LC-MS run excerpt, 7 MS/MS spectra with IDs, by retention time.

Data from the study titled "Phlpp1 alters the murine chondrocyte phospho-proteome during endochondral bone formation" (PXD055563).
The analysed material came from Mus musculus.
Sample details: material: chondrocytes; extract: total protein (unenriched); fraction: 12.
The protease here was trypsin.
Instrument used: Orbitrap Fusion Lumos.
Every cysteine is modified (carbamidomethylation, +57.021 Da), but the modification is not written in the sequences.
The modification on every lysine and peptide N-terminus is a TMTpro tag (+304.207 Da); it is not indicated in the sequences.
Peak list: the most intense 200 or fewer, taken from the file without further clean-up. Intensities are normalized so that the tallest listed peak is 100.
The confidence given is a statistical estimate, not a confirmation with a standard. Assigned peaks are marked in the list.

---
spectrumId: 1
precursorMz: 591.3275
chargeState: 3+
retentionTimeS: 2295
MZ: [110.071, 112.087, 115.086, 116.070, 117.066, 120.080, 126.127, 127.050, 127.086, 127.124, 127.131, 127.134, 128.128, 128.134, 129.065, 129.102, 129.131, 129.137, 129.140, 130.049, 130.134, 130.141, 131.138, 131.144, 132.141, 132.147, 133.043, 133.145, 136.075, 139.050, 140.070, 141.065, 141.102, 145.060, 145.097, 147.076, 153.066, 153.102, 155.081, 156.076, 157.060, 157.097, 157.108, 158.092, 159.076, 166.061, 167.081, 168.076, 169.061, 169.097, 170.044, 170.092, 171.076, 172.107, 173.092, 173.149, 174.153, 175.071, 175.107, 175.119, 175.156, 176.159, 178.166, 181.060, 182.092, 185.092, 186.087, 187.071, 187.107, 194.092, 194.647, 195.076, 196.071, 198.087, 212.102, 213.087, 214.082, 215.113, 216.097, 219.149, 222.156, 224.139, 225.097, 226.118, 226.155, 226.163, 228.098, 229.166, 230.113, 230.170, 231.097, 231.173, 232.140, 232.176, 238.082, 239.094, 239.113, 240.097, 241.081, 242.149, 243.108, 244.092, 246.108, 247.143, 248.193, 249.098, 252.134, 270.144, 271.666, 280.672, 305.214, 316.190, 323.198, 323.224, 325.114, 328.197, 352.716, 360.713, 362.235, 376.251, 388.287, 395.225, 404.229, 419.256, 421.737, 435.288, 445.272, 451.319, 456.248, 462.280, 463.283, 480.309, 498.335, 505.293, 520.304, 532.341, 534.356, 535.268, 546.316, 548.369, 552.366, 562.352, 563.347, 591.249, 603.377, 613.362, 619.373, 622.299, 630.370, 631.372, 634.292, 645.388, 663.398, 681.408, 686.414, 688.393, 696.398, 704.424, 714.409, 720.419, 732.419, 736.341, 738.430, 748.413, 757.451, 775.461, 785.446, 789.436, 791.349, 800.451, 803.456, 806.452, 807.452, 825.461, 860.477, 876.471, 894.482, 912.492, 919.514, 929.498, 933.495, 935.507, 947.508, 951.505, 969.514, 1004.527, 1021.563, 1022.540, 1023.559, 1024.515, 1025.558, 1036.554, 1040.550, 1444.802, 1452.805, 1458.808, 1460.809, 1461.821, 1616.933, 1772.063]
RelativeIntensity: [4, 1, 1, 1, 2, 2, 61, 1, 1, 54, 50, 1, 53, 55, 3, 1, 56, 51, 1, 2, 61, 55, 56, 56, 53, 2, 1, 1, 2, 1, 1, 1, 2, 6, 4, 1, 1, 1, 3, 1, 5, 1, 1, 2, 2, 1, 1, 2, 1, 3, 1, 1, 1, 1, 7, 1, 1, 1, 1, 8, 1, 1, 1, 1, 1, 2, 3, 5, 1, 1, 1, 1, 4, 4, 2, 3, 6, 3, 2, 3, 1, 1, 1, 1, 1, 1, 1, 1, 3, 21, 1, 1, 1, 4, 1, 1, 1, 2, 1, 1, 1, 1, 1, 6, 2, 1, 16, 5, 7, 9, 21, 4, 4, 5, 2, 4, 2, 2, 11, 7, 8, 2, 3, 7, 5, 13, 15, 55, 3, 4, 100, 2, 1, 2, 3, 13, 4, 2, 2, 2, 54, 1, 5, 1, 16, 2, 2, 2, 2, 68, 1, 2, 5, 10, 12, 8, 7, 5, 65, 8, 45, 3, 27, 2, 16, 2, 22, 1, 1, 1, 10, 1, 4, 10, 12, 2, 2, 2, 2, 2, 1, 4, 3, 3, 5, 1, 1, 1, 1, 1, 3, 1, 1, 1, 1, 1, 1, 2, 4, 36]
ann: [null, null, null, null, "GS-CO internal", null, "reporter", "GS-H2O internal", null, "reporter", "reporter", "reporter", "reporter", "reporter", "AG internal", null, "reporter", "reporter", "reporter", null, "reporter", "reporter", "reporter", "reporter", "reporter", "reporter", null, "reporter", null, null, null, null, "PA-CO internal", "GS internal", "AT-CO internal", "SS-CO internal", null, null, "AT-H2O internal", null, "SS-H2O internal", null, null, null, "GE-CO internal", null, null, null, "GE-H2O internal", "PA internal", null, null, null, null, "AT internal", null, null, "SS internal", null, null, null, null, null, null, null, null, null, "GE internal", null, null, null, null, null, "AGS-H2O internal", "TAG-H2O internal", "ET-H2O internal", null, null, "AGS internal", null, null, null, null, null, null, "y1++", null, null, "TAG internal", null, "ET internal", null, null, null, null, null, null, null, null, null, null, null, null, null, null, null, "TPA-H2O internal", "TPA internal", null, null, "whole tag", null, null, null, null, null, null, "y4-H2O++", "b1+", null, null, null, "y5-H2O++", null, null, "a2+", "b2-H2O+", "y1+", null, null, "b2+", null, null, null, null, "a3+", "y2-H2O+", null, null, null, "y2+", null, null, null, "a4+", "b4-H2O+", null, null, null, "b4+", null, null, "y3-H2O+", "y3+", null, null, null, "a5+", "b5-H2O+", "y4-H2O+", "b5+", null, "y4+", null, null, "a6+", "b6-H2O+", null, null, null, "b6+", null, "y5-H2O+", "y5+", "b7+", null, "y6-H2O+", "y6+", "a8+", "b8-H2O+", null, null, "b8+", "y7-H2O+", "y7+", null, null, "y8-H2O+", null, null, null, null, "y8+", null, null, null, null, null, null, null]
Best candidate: GTPATAGSSGETK
Assignment confidence: 99%
Next best: -

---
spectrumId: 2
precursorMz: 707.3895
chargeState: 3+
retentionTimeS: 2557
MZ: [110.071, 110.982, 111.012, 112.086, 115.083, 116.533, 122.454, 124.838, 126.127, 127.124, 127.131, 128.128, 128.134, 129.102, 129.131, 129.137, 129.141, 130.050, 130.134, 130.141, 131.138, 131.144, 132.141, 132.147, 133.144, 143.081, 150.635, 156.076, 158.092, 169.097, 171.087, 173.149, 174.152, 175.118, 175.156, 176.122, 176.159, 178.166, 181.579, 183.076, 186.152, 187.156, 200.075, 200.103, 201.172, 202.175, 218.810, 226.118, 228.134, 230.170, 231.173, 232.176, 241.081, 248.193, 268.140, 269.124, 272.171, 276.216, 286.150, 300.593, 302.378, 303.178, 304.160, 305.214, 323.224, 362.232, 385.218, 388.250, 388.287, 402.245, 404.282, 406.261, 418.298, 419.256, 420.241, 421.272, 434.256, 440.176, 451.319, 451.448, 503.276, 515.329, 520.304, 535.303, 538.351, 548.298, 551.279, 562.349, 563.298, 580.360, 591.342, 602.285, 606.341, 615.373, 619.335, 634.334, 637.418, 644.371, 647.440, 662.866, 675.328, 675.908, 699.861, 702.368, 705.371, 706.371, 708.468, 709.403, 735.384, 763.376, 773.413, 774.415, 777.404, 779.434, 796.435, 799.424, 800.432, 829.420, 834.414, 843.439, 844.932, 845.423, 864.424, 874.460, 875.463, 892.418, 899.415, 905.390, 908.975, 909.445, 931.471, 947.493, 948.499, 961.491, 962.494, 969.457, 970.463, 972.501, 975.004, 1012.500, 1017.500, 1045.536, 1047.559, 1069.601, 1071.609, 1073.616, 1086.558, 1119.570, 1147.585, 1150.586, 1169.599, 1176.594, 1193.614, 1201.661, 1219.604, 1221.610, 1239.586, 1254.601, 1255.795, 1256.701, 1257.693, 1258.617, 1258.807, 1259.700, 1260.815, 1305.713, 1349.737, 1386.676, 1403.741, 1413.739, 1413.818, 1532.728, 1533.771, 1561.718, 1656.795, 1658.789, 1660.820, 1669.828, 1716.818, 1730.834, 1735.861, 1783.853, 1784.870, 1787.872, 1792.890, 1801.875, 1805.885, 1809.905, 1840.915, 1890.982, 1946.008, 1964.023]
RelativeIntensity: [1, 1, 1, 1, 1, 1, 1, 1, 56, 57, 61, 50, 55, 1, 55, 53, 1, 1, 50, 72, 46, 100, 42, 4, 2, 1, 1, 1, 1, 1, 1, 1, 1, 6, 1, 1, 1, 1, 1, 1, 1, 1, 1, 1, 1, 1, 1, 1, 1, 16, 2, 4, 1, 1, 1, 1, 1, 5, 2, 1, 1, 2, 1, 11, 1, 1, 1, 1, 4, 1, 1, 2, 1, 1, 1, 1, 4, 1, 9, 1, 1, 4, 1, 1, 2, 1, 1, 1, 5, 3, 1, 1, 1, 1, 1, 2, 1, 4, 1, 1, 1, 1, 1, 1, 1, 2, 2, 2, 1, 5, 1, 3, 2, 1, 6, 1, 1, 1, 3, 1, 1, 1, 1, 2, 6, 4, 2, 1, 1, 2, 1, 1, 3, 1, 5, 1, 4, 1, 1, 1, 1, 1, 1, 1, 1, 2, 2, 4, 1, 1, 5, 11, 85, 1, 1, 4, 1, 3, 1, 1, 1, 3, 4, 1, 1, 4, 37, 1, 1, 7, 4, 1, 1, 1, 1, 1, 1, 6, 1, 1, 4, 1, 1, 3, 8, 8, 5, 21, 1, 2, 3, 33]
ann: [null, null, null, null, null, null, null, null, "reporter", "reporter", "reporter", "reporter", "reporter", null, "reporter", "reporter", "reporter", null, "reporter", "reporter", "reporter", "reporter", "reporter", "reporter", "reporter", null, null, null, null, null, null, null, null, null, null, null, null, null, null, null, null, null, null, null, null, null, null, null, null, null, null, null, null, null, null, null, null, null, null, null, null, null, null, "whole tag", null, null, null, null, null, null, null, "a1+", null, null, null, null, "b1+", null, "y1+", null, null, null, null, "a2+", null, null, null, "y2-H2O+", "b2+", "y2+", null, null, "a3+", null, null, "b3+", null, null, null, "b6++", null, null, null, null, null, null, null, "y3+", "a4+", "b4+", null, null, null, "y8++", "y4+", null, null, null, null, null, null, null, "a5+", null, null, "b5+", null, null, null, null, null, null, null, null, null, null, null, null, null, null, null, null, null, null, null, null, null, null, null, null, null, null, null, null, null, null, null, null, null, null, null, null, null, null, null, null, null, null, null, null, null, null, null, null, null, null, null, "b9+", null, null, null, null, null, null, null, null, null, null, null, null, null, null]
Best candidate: EEAEEKSEEK
Assignment confidence: 90%
Next best: -
Probably mixed in: M[Oxidation]STEEIVQR/2 at m/z 706.87, with y1+ 175.118, y2+ 303.178, y3+ 402.245, y4+ 515.329, y5+ 644.371, y6+ 773.413, y7+ 874.460, y8+ 961.491

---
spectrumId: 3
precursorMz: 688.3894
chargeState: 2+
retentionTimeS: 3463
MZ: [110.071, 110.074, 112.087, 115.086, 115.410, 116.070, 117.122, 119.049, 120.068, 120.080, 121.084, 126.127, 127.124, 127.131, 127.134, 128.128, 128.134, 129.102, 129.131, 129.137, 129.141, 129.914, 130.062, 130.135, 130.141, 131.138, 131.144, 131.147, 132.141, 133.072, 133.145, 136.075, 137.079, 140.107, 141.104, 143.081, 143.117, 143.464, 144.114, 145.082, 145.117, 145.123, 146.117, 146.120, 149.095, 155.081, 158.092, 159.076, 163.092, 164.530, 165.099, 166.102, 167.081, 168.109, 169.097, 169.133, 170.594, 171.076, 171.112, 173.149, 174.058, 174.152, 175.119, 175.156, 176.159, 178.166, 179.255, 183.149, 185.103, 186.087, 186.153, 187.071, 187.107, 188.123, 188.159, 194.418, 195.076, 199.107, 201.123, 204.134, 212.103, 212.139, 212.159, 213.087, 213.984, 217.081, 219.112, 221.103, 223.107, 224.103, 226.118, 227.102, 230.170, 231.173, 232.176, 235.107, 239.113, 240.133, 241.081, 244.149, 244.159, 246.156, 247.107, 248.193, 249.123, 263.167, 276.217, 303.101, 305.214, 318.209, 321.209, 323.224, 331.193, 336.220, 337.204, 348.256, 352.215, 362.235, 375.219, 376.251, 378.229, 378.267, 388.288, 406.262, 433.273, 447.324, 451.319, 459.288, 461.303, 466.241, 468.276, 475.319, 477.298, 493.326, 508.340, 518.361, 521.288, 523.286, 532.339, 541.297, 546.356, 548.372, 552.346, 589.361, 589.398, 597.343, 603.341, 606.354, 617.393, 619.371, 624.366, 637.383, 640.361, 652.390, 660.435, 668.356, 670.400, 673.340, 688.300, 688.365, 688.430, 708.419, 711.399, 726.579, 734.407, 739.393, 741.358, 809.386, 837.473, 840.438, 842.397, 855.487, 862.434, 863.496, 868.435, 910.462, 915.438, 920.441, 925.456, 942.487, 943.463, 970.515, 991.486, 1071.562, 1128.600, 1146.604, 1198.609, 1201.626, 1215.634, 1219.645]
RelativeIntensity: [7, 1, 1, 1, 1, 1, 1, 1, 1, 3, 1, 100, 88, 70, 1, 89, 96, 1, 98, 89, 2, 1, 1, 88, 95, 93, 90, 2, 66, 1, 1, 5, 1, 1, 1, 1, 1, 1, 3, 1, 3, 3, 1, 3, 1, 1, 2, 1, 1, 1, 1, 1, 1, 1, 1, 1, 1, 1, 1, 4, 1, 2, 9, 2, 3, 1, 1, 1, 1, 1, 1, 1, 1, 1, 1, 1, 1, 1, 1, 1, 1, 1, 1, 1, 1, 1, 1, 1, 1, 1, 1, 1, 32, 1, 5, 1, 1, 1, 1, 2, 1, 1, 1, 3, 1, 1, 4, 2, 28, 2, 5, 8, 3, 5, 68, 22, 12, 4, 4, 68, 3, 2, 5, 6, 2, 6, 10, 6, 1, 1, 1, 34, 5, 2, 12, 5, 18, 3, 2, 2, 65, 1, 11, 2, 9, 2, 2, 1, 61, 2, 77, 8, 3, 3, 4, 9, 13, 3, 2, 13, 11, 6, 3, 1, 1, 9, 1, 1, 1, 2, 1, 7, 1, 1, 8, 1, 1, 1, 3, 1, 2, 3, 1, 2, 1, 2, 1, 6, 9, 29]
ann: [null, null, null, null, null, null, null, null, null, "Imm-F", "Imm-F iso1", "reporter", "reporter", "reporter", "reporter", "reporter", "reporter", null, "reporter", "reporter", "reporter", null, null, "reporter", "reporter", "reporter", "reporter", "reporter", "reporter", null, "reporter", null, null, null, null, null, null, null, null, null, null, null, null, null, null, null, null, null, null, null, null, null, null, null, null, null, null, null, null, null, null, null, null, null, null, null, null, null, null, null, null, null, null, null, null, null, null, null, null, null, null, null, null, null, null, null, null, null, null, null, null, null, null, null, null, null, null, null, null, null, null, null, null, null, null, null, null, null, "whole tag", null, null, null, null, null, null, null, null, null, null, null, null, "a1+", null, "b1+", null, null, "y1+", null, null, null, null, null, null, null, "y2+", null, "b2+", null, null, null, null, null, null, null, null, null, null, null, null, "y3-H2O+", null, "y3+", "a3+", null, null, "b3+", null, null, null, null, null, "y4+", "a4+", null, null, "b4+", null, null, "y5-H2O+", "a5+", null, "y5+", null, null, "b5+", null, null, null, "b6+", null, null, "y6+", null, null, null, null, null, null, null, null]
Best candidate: TDFAEGK
Assignment confidence: 90%
Next best: -

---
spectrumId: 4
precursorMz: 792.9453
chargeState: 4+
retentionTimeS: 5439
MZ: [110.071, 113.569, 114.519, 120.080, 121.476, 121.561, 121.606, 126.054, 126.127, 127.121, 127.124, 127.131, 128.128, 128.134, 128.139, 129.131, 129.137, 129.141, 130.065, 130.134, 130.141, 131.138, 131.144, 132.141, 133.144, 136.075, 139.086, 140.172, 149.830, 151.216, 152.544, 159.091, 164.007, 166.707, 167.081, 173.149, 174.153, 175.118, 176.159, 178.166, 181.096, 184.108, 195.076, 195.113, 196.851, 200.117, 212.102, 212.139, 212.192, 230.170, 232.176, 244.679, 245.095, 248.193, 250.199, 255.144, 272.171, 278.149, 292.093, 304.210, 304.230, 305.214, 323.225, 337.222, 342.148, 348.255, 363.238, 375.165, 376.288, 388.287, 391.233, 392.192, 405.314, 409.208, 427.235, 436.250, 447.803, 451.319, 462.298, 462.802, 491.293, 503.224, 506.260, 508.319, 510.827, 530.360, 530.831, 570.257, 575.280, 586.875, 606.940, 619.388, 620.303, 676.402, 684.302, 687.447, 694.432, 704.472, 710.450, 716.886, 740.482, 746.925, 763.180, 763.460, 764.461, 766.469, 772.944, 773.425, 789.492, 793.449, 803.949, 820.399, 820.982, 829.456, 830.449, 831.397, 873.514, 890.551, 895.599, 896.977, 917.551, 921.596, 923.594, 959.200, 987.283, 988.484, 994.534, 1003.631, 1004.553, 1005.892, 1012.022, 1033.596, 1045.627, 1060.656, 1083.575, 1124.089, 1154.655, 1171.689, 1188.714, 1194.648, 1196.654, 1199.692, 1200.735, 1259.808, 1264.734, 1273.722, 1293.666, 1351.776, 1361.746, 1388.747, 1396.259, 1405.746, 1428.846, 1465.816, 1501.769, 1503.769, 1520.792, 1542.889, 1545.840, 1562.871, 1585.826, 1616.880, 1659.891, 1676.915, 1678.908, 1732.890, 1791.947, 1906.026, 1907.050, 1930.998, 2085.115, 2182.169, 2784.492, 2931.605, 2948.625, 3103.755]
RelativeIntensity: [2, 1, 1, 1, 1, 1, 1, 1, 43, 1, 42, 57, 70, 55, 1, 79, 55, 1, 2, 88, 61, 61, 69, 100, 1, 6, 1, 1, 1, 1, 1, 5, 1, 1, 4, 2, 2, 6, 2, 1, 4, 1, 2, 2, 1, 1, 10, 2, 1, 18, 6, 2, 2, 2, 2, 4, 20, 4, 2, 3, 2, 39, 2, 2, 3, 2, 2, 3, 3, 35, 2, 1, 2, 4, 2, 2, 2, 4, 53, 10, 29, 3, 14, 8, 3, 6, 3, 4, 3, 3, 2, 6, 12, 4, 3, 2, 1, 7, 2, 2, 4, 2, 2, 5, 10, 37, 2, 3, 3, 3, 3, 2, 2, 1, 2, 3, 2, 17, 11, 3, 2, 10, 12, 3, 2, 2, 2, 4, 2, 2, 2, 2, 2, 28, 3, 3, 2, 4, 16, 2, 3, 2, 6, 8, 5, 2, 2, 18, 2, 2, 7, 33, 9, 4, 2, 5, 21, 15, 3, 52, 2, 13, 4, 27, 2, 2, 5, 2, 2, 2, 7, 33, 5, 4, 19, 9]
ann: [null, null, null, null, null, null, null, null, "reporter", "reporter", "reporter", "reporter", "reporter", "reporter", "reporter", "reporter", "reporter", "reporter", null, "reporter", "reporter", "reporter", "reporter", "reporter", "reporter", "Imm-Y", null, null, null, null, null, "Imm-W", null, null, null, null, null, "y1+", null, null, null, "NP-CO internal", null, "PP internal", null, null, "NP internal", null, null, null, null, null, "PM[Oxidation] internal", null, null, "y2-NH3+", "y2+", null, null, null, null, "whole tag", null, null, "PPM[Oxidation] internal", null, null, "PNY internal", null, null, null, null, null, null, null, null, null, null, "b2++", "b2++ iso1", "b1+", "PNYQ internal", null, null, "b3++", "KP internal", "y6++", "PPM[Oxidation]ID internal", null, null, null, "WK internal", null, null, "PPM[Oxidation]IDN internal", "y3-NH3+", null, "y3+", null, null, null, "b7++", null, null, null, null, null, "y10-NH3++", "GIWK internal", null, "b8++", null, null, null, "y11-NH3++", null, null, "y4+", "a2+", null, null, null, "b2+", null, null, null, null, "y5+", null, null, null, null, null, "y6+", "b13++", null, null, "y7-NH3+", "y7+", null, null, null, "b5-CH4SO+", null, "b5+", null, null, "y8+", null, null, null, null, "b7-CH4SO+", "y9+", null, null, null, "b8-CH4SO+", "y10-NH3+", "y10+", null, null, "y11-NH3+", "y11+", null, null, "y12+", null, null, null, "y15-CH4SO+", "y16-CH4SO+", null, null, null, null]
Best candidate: WKPPM[Oxidation]IDNPNYQGIWKPR
Assignment confidence: 99%
Next best: -

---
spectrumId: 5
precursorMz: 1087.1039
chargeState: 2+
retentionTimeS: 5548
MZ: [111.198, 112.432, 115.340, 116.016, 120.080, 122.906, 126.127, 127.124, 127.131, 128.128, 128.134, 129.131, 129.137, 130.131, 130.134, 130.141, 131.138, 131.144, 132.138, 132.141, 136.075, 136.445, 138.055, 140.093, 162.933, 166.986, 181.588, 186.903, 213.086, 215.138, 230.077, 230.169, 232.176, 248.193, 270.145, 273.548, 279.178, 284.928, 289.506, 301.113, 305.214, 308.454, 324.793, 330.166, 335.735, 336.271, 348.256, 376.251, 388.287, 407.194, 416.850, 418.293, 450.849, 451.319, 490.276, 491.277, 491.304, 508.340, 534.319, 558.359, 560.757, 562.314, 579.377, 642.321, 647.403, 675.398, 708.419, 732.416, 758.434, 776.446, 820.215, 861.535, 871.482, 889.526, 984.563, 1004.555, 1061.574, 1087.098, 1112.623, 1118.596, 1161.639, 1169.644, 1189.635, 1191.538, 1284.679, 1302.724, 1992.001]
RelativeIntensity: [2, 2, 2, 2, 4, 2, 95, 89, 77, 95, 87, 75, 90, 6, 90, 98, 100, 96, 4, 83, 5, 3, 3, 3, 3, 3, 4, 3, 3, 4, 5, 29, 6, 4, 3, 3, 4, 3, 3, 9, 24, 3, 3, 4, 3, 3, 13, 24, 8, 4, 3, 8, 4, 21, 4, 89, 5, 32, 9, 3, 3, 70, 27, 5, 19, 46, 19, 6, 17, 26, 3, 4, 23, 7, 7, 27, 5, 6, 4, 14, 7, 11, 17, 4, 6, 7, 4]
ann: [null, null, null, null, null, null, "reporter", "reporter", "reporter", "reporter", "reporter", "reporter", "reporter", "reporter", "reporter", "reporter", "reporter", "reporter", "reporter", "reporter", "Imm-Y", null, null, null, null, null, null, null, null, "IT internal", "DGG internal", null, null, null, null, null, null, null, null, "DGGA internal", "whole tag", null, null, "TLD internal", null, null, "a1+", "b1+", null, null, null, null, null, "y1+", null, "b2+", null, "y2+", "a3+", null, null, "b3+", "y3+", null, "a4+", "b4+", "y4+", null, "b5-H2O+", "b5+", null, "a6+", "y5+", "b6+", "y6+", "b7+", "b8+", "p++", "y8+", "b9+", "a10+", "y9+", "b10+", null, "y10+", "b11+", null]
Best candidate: ADAITLDGGAIYEAGK
Assignment confidence: 99%
Next best: -

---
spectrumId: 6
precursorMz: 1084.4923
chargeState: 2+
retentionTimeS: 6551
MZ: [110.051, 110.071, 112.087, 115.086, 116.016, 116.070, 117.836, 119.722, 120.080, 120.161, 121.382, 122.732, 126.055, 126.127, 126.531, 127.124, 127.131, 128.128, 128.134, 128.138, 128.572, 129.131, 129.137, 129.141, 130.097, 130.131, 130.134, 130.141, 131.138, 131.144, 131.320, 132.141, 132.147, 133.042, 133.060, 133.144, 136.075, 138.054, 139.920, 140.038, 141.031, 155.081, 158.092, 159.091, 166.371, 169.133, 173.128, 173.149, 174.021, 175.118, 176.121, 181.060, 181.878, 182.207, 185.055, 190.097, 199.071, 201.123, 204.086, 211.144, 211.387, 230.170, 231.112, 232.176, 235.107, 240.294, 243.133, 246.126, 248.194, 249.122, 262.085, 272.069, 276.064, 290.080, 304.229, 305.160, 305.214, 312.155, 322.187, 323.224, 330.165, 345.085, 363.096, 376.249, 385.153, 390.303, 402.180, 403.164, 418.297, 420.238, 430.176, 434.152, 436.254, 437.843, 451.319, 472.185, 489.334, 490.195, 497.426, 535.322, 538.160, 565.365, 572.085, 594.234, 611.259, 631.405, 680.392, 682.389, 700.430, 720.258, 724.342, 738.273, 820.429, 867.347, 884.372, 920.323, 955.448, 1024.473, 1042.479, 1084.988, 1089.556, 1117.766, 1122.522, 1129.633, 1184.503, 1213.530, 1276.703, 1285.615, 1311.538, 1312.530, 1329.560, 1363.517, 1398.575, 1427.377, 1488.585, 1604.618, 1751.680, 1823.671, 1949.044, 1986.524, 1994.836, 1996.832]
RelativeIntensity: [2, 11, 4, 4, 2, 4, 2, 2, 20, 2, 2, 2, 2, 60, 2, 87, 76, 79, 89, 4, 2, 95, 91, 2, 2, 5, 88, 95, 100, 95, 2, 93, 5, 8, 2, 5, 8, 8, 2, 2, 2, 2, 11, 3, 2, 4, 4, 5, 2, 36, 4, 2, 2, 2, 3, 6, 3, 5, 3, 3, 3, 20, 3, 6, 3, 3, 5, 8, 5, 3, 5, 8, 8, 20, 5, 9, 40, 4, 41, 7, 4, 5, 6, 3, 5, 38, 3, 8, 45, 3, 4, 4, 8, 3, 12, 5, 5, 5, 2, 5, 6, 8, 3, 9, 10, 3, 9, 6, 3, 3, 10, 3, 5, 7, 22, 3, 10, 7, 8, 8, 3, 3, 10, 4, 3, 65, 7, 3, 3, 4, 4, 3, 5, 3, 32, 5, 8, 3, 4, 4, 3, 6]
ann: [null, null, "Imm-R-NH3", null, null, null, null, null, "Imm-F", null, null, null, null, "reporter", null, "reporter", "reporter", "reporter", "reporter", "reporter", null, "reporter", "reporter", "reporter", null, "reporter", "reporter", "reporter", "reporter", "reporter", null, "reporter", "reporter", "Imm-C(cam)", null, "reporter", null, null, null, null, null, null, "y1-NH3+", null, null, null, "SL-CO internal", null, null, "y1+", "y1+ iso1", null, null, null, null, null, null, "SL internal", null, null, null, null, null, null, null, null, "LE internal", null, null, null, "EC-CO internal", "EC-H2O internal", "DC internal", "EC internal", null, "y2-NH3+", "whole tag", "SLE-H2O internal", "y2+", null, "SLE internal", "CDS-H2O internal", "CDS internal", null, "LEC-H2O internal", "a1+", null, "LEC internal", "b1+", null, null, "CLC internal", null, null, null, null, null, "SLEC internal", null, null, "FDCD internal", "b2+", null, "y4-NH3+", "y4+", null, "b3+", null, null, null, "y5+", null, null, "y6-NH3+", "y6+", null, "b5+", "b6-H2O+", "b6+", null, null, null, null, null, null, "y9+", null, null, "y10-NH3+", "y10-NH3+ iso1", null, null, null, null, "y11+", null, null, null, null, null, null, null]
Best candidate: IFDCDSLECLCEFR
Assignment confidence: 99%
Next best: -

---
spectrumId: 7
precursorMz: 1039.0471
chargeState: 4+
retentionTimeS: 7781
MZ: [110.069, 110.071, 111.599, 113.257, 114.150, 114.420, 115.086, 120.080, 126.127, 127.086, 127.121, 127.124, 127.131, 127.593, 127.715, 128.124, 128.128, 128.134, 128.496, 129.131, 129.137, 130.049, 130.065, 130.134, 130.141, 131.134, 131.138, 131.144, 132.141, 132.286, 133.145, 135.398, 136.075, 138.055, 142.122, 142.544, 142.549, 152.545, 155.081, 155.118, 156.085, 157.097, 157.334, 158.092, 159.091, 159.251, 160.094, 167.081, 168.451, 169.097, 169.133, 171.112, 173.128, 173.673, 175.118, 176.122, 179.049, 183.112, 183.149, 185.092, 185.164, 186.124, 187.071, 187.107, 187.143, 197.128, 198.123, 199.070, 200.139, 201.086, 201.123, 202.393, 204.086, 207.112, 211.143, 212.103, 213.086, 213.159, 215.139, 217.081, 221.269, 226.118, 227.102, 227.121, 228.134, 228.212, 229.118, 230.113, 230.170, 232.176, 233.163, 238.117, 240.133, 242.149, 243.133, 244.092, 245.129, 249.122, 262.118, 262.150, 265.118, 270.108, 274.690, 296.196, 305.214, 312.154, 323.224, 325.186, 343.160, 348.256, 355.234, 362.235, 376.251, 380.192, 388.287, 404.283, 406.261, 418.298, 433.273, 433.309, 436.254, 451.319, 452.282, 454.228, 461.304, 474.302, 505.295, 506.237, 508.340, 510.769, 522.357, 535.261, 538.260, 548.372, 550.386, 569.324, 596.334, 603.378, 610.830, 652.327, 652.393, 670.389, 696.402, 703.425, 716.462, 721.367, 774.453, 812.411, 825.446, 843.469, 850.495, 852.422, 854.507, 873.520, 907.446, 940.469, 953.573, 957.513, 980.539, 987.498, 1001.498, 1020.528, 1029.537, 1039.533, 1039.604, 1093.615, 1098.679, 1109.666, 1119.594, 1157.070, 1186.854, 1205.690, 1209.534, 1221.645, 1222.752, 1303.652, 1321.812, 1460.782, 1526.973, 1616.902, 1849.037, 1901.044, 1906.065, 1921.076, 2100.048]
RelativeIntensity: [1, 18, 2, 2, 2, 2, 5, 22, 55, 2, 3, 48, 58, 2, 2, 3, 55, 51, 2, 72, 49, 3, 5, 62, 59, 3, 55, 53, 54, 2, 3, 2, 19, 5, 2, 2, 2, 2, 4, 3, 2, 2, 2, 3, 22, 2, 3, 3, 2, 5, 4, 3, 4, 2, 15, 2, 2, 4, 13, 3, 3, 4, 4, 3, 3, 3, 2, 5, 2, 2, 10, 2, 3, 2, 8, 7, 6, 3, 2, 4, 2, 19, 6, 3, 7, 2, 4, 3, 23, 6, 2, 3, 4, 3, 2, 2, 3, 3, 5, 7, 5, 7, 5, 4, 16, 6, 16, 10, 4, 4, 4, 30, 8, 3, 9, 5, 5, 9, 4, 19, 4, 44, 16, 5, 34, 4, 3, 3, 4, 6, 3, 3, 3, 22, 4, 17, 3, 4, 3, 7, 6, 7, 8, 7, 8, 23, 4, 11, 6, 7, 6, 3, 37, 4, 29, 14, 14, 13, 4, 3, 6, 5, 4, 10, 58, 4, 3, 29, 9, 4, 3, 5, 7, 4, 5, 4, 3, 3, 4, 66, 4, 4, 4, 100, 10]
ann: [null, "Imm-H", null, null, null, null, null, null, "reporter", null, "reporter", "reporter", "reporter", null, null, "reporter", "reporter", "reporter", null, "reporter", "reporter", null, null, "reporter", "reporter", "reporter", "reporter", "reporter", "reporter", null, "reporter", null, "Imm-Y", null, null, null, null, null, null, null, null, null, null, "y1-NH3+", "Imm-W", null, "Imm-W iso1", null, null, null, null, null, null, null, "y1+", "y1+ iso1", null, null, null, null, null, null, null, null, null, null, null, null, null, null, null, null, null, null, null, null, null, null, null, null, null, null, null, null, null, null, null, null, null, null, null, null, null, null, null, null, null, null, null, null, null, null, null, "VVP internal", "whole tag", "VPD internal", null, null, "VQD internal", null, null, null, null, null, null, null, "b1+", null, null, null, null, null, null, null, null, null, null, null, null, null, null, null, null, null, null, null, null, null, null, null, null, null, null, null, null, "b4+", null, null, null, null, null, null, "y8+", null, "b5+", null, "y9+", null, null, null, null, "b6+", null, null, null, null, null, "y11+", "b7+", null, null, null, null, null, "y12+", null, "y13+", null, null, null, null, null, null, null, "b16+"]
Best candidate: TGEEWLVTVQDTEAHVPDVYEEVLGVVPITTLGPR
Assignment confidence: 90%
Next best: -